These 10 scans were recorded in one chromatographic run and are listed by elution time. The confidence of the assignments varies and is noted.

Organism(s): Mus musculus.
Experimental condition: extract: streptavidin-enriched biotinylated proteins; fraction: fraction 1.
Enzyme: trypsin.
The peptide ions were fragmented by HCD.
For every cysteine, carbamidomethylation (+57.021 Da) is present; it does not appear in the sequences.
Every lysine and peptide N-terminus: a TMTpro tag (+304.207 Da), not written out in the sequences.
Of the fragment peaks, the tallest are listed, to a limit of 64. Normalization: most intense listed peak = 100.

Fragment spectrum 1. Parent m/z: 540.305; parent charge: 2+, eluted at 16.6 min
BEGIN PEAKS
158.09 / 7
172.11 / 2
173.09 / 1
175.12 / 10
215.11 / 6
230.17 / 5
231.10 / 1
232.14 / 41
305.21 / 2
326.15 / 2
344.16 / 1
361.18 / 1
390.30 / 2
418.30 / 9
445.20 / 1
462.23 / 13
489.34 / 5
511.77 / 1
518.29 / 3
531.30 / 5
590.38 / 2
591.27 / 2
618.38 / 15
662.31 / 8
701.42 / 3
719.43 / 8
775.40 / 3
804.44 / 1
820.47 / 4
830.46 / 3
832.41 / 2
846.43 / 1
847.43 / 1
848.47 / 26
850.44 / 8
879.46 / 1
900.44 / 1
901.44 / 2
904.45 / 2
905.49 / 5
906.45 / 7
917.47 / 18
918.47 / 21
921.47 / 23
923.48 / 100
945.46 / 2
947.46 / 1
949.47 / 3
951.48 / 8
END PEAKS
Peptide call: LAETEGR
Confidence: 0.99
Ions assigned: 158.09 = y1-17 | 175.12 = y1 | 215.11 = y2-17 | 231.10 = int ET | 232.14 = y2 | 305.21 = intact tag | 344.16 = y3-17 | 361.18 = y3 | 390.30 = a1 | 418.30 = b1 | 445.20 = y4-17 | 462.23 = y4 | 489.34 = b2 | 531.30 = parent-18(2+) | 590.38 = a3 | 591.27 = y5 | 618.38 = b3 | 662.31 = y6 | 701.42 = b4-18 | 719.43 = b4 | 820.47 = a5 | 830.46 = b5-18 | 848.47 = b5 | 905.49 = b6

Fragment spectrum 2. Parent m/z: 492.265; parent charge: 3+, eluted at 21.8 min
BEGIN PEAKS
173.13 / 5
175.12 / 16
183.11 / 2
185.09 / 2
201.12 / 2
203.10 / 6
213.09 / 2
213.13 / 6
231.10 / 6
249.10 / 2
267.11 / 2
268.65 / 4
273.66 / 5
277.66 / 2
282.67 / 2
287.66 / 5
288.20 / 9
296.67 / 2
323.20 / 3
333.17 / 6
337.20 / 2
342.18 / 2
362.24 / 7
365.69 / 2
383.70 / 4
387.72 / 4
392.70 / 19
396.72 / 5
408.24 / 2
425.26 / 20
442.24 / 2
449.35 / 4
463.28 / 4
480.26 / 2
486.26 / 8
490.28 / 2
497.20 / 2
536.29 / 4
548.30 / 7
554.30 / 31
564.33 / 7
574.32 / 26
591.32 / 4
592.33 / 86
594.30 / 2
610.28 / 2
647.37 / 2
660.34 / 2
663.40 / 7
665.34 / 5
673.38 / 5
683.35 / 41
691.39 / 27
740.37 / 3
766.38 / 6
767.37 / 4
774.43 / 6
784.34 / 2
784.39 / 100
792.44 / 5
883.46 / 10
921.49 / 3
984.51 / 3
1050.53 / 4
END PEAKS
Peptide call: GETVTEEHLR
Confidence: 0.99
Ions assigned: 173.13 = int TV-28 | 175.12 = y1 | 183.11 = int TV-18 | 201.12 = int TV | 203.10 = int ET-28 | 213.09 = int ET-18 | 213.13 = y3(2+) | 231.10 = int ET | 249.10 = int EH-18 | 267.11 = int EH | 268.65 = y4-18(2+) | 277.66 = y4(2+) | 288.20 = y2 | 333.17 = y5-18(2+) | 342.18 = y5(2+) | 362.24 = b1 | 383.70 = y6-18(2+) | 392.70 = y6(2+) | 408.24 = y3-17 | 425.26 = y3 | 442.24 = y7(2+) | 463.28 = a2 | 486.26 = parent-18(3+) | 497.20 = int TEEH | 536.29 = y4-18 | 554.30 = y4 | 564.33 = a3 | 574.32 = b3-18 | 592.33 = b3 | 594.30 = b8(2+) | 663.40 = a4 | 665.34 = y5-18 | 673.38 = b4-18 | 683.35 = y5 | 691.39 = b4 | 766.38 = y6-18 | 767.37 = y6-17 | 774.43 = b5-18 | 784.39 = y6 | 792.44 = b5 | 883.46 = y7 | 921.49 = b6 | 984.51 = y8 | 1050.53 = b7

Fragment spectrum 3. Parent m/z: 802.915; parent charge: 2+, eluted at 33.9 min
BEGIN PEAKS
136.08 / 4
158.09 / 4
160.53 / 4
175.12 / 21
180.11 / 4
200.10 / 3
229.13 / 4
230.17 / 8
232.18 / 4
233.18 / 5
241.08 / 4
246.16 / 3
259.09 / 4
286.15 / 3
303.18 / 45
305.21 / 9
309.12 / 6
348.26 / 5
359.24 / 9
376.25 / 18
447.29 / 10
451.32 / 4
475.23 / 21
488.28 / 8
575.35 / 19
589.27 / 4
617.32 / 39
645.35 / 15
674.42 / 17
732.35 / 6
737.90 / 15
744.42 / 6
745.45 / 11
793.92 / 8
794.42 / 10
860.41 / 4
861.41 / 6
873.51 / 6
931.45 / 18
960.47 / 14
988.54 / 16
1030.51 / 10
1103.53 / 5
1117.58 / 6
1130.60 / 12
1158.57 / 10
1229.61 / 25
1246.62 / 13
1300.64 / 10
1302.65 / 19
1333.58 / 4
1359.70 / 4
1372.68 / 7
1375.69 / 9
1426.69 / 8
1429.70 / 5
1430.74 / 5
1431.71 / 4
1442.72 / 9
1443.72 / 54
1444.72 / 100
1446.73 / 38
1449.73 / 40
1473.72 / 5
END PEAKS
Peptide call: PQDVGTLDGDQR
Confidence: 0.70
Ions assigned: 158.09 = y1-17 | 175.12 = y1 | 286.15 = y2-17 | 303.18 = y2 | 305.21 = intact tag | 475.23 = y4 | 645.35 = b3 | 744.42 = b4 | 861.41 = y8 | 960.47 = y9 | 1130.60 = b8 | 1302.65 = b10

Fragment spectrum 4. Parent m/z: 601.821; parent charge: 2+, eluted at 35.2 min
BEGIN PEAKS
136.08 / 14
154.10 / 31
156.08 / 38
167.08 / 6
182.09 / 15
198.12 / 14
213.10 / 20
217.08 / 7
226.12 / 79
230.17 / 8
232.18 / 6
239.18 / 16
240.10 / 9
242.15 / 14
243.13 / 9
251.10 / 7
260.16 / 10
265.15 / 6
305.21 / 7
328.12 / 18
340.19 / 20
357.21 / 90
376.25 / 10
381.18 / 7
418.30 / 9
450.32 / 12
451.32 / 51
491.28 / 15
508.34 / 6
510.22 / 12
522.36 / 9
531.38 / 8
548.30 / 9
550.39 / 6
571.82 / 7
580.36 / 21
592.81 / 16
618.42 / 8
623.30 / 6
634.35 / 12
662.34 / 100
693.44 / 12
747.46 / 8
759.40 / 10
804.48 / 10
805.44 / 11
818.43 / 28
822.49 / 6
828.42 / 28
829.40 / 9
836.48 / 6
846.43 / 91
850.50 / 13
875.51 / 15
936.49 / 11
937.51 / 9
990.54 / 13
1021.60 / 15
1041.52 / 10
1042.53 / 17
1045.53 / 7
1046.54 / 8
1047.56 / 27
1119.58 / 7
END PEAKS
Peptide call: AN[Deamidated]GNPSPQL
Confidence: 0.99
Ions assigned: 242.15 = y2-18 | 243.13 = y2-17 | 260.16 = y2 | 305.21 = intact tag | 340.19 = y3-17 | 357.21 = y3 | 376.25 = b1 | 491.28 = b2 | 548.30 = b3 | 592.81 = parent-18(2+) | 634.35 = a4 | 662.34 = b4 | 759.40 = b5 | 818.43 = a6 | 828.42 = b6-18 | 829.40 = b6-17 | 846.43 = b6

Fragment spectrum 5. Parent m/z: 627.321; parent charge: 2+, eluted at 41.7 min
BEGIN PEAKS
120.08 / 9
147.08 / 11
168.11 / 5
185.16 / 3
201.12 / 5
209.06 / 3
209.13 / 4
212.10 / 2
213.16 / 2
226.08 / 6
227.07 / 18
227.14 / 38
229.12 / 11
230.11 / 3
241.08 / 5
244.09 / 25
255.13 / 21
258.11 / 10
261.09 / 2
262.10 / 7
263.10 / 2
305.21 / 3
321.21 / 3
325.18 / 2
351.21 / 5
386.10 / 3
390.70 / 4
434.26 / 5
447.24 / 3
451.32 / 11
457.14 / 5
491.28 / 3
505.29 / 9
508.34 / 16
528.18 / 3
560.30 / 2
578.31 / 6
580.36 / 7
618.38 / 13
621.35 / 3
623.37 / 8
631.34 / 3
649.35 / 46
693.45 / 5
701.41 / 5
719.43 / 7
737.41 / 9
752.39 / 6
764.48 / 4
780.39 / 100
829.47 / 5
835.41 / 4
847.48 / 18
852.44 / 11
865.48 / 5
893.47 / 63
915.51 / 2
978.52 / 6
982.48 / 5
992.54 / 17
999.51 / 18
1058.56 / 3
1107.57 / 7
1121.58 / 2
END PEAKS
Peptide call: GESAMLVEN
Confidence: 0.99
Ions assigned: 185.16 = int LV-28 | 201.12 = int VE-28 | 213.16 = int LV | 229.12 = int VE | 244.09 = y2-18 | 262.10 = y2 | 305.21 = intact tag | 491.28 = b2 | 560.30 = b3-18 | 578.31 = b3 | 621.35 = a4 | 631.34 = b4-18 | 649.35 = b4 | 752.39 = a5 | 780.39 = b5 | 865.48 = a6 | 893.47 = b6 | 992.54 = b7 | 1121.58 = b8

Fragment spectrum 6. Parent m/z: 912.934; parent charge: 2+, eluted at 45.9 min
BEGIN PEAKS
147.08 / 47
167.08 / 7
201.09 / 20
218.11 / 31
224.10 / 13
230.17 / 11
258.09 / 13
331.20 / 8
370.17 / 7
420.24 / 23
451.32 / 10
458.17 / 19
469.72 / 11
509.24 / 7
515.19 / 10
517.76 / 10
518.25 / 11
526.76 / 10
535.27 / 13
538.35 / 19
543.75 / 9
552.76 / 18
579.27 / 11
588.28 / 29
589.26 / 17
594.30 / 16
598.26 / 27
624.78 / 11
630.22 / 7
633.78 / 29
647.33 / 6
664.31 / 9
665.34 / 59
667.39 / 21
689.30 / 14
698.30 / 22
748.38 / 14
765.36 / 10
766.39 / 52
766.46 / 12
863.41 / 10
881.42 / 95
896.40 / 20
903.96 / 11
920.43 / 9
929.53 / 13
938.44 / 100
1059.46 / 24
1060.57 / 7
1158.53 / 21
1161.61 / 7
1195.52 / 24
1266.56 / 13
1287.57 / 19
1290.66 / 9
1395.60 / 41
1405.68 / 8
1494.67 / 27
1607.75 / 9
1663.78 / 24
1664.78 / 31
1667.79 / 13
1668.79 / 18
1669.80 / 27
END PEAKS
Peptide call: DSSATDGPCAEVLAQ
Confidence: 0.99
Ions assigned: 147.08 = y1 | 201.09 = y2-17 | 218.11 = y2 | 258.09 = int PC | 331.20 = y3 | 420.24 = b1 | 458.17 = int PCAE | 594.30 = b3 | 647.33 = b4-18 | 665.34 = b4 | 748.38 = b5-18 | 766.39 = b5 | 863.41 = b6-18 | 881.42 = b6 | 920.43 = b7-18 | 938.44 = b7 | 1195.52 = b9 | 1266.56 = b10 | 1395.60 = b11 | 1494.67 = b12 | 1607.75 = b13

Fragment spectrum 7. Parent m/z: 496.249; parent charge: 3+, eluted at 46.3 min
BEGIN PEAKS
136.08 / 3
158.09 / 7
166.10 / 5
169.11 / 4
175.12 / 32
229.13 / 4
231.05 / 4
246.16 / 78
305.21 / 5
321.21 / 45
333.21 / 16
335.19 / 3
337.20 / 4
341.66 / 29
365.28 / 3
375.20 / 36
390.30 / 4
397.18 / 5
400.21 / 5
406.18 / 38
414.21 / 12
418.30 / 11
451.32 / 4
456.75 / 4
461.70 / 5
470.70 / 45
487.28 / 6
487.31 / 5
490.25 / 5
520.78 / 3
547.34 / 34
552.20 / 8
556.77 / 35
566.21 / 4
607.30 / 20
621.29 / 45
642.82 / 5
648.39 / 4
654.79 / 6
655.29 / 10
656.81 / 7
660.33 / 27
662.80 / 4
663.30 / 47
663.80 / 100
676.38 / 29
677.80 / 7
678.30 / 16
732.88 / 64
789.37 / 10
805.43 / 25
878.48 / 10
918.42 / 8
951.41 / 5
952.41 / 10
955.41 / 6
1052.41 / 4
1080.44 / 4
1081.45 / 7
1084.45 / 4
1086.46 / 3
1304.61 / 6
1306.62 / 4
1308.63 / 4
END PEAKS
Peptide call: IEEELGDEAR with a sodium ion in place of a proton (+21.982 Da) (unlocalised)
Confidence: 0.90
Ions assigned: 158.09 = y1-17 | 175.12 = y1 | 229.13 = y2-17 | 246.16 = y2 | 305.21 = intact tag | 375.20 = y3 | 390.30 = a1 | 397.18 = y7-18(2+) | 406.18 = y7(2+) | 418.30 = b1 | 461.70 = y8-18(2+) | 470.70 = y8(2+) | 490.25 = parent-18(3+) | 547.34 = b2 | 648.39 = a3 | 660.33 = y6 | 676.38 = b3 | 1052.41 = y9-17

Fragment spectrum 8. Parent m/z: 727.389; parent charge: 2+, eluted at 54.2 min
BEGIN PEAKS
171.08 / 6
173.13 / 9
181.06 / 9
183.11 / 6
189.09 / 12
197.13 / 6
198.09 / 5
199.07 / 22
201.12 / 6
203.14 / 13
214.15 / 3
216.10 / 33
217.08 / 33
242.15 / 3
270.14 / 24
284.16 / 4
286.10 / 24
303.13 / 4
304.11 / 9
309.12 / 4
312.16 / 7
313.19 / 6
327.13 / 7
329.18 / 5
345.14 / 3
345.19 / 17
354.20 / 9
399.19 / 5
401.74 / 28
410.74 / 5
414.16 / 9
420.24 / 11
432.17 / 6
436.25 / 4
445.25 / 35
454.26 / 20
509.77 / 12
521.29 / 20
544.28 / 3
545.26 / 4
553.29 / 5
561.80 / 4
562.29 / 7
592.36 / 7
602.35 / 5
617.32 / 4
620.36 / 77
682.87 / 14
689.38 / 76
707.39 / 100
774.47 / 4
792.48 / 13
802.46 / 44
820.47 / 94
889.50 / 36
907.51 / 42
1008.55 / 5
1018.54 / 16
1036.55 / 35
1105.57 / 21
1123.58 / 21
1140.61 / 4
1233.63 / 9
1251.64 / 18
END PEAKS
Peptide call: DTVSISESQLA
Confidence: 0.99
Ions assigned: 173.13 = int TV-28 | 183.11 = int TV-18 | 189.09 = int SE-28 | 198.09 = int SQ-18 | 199.07 = int SE-18 | 201.12 = int TV | 203.14 = y2 | 214.15 = int QL-28 | 216.10 = int SQ | 217.08 = int SE | 242.15 = int QL | 286.10 = int SES-18 | 304.11 = int SES | 313.19 = y3-18 | 327.13 = int ESQ-18 | 329.18 = int SQL | 345.14 = int ESQ | 420.24 = b1 | 432.17 = int SESQ | 521.29 = b2 | 592.36 = a3 | 602.35 = b3-18 | 620.36 = b3 | 689.38 = b4-18 | 707.39 = b4 | 792.48 = a5 | 802.46 = b5-18 | 820.47 = b5 | 889.50 = b6-18 | 907.51 = b6 | 1008.55 = a7 | 1018.54 = b7-18 | 1036.55 = b7 | 1105.57 = b8-18 | 1123.58 = b8 | 1233.63 = b9-18 | 1251.64 = b9

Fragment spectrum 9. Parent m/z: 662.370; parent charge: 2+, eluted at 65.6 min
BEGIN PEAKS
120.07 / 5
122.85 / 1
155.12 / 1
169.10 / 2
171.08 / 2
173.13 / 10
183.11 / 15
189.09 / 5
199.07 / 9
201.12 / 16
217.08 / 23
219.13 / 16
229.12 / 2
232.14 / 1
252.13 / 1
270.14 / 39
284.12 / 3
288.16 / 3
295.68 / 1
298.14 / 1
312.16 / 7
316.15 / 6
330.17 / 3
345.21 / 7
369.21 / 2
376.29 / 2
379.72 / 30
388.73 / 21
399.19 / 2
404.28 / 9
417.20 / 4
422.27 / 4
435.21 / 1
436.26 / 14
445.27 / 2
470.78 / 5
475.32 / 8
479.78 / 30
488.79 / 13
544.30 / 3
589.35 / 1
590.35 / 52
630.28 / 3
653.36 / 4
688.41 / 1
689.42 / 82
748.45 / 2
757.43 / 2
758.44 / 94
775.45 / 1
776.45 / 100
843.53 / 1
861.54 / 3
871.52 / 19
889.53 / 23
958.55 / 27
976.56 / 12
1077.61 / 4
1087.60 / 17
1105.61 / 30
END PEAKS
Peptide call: VADVSISEVT
Confidence: 0.99
Ions assigned: 120.07 = y1 | 189.09 = int SE-28 | 199.07 = int SE-18 | 201.12 = y2-18 | 217.08 = int SE | 219.13 = y2 | 229.12 = int EV | 270.14 = int SIS-18 | 288.16 = int SIS | 298.14 = int SEV-18 | 316.15 = int SEV | 330.17 = y3-18 | 376.29 = a1 | 404.28 = b1 | 417.20 = y4-18 | 435.21 = y4 | 475.32 = b2 | 590.35 = b3 | 653.36 = parent-18(2+) | 689.42 = b4 | 748.45 = a5 | 758.44 = b5-18 | 776.45 = b5 | 861.54 = a6 | 871.52 = b6-18 | 889.53 = b6 | 958.55 = b7-18 | 976.56 = b7 | 1077.61 = a8 | 1087.60 = b8-18 | 1105.61 = b8

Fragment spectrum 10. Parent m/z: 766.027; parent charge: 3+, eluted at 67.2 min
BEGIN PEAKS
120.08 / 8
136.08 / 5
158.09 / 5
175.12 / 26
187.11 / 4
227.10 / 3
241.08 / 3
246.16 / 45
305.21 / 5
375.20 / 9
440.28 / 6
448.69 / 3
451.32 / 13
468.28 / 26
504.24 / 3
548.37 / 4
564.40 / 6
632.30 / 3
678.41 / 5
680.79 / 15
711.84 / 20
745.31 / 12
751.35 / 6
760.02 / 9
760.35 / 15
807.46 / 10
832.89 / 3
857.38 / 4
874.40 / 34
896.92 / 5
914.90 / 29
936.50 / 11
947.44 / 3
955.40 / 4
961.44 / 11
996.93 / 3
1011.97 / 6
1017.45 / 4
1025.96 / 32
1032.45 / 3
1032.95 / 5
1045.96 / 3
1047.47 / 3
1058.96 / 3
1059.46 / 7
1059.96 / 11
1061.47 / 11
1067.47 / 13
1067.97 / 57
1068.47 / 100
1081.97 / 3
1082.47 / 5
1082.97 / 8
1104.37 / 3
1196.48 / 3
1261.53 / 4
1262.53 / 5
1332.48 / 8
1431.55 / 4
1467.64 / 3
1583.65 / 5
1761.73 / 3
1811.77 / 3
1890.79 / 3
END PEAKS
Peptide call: YPLEEFTTDNQQEEAR with a sodium ion in place of a proton (+21.982 Da) (unlocalised)
Confidence: 0.90
Ions assigned: 120.08 = F immonium | 136.08 = Y immonium | 158.09 = y1-17 | 175.12 = y1 | 246.16 = y2 | 305.21 = intact tag | 375.20 = y3 | 440.28 = a1 | 468.28 = b1 | 504.24 = y4 | 632.30 = y5 | 678.41 = b3 | 680.79 = y11(2+) | 745.31 = y12(2+) | 760.02 = parent-18(3+) | 760.35 = y6 | 807.46 = b4 | 857.38 = y7-17 | 874.40 = y7 | 914.90 = y15(2+) | 936.50 = b5 | 1196.48 = y10-17 | 1811.77 = y15-17